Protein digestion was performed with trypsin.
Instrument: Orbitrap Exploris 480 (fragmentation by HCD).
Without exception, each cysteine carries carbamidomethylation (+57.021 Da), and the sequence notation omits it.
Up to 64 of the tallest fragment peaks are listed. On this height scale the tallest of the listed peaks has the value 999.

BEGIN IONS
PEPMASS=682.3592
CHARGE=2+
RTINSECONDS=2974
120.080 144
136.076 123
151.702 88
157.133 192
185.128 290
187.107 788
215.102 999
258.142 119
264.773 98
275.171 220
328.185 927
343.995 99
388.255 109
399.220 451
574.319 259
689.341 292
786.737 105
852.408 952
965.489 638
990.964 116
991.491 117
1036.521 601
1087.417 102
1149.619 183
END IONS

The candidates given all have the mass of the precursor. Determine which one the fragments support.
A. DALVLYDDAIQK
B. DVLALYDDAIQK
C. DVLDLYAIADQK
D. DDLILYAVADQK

(B)
b and y ions matched: 7 for A, 11 for B, 6 for C and 1 for D.

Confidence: firm
Ion assignments:
215.102 → b2
852.408 → y7
328.185 → b3
187.107 → a2
965.489 → y8
1036.521 → y9
399.220 → b4
689.341 → y6
185.128 → internal-LA
574.319 → y5
275.171 → y2
157.133 → internal-LA-CO
1149.619 → y10
136.076 → Y immonium
258.142 → y2-NH3
388.255 → y3